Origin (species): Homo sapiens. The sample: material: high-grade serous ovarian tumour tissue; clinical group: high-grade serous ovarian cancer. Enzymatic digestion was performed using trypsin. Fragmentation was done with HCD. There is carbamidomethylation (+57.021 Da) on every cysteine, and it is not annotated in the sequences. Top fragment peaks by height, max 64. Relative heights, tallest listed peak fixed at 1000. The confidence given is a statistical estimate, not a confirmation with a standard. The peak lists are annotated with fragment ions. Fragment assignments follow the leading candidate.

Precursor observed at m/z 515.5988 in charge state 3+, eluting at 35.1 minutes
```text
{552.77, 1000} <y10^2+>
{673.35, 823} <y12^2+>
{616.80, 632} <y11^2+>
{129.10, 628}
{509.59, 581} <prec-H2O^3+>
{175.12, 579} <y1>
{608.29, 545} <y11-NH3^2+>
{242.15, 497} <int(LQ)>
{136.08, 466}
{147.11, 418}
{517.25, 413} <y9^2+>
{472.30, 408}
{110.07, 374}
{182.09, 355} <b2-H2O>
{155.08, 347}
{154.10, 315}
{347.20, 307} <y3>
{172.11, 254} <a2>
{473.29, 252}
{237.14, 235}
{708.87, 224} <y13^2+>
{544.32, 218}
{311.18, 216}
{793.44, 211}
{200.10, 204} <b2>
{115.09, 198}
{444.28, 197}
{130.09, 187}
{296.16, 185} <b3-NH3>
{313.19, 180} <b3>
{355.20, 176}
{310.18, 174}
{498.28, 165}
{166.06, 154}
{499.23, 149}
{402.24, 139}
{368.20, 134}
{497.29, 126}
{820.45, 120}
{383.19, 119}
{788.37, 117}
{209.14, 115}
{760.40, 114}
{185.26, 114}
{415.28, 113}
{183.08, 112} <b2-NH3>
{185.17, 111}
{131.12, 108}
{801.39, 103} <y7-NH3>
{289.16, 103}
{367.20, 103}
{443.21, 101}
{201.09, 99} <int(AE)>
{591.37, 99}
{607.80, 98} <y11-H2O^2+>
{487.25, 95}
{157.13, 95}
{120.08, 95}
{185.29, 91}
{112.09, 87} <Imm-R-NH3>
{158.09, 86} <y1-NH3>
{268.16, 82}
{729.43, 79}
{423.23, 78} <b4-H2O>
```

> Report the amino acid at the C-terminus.
It is arginine (R).

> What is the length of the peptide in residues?
Its length is 14 residues.

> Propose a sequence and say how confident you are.
QALQASQAERDTAR (very strong)

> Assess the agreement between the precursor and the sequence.
Error in ppm: +2.8 (calculated m/z 515.5974).

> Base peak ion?
The ion observed at m/z 552.77 is y10^2+. It represents the last 10 residues (ASQAERDTAR), charge 2+.

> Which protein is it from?
Cingulin (CGN, Q9P2M7), residues 920 to 933.